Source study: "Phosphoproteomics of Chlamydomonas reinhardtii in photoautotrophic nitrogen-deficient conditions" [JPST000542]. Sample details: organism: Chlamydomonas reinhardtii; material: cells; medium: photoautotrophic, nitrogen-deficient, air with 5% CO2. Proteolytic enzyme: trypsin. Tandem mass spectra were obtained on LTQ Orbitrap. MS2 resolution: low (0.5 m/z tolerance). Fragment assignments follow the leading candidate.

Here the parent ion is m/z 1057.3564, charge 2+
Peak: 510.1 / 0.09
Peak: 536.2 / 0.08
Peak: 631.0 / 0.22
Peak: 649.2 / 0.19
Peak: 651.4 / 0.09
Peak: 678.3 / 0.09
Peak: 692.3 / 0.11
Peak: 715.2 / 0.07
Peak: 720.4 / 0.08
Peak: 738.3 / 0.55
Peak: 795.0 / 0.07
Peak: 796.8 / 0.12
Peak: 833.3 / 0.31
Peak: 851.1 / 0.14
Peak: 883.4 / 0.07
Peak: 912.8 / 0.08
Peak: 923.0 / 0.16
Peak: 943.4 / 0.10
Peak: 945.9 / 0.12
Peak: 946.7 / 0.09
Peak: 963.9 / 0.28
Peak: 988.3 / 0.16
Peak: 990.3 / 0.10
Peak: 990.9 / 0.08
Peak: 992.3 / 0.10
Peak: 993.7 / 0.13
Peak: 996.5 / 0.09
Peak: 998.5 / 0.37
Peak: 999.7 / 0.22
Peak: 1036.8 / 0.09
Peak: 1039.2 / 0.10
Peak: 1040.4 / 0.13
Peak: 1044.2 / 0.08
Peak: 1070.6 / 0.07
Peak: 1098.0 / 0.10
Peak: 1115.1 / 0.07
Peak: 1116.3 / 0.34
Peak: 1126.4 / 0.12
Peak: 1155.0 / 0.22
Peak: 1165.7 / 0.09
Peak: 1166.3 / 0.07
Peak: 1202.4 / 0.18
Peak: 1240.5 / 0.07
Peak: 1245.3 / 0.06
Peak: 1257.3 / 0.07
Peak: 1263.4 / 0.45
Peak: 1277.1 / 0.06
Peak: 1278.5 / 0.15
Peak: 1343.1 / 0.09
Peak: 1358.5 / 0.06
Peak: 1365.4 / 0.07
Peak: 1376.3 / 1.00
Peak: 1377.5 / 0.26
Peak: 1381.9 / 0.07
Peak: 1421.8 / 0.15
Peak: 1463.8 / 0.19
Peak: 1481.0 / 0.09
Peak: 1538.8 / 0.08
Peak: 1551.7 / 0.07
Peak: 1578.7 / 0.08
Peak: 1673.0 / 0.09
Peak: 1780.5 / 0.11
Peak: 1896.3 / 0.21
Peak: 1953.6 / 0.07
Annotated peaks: b_13 1376.3, y_7 738.3, b_12 1263.4, y_9 998.5, b_11 1116.3, y_8-H2O 833.3, b_13+i 1377.5, y_9+i 999.7, b_9 988.3, b_13-H3PO4 1278.5, y_11 1126.4, b_17 1780.5, b_7 692.3, y_6 651.4, y_5 536.2, y_7-H2O 720.4, b_15 1578.7, b_14-H3PO4 1365.4, y_14 1551.7, b_12-H2O 1245.3, b_13-H2O 1358.5
Assignment: M[Oxidation]GGDGEES[Phospho]EGAFLSDSDDEA
Certainty: probable, 90%
Molecular formula: C79H117N20O44PS; Calculated monoisotopic mass: 2112.6991 Da; Error: -0.4 ppm; Matched intensity: 49%; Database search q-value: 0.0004